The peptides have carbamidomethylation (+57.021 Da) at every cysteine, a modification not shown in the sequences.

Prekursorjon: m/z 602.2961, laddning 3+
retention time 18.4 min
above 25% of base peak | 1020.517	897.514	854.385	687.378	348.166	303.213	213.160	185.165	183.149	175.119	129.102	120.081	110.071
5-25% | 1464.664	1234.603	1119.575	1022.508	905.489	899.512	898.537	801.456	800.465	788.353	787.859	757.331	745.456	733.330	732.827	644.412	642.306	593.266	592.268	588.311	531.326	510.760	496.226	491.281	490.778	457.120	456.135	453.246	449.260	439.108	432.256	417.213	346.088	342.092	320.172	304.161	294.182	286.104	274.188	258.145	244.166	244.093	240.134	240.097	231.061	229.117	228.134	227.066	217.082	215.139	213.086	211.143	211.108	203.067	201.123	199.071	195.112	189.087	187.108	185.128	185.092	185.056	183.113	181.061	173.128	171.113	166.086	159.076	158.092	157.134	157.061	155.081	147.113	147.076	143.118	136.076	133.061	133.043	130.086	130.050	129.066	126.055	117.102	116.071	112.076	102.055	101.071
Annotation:
ion	m/z
y_1	175.12
y_2	303.21
y_3	432.26
y_4	531.33
y_5	644.41
y_6	745.46
y_7	905.49
y_7^2	453.25
y_8	1020.52
y_8^2	510.76
y_9	1119.58
y_10	1234.60
y_12	1464.66
y_12^2	732.83
b_2	213.16
y_1-17	158.09
y_13-18^2	787.86
y_13-17^2	788.35
a_2	185.17
int. DDD	346.09
Imm-Q	101.07
Imm-E	102.06
Imm-C(cam)	133.04
y_12^2 M+1	733.33
Assignment: IVQDDDVDCTLVEKR, 0.99
Elemental formula: C74H125N21O29S; Calculated mass: 1803.8673 Da; Mass error: -0.4 ppm; Backbone bonds with an ion: 12 of 14; From protein: Protein kinase C gamma type (PRKCG, P05129); Residues: 387-401; Taxon: Homo sapiens; Measured neutral mass: 1803.866 Da; Residues the ladder does not order: I1-V2

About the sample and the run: Sample organism: Homo sapiens. The sample: run type: fraction series; material: post-mortem brain tissue; clinical group: dementia; fraction: ERLIC fraction 12. Peptide fragmentation: HCD.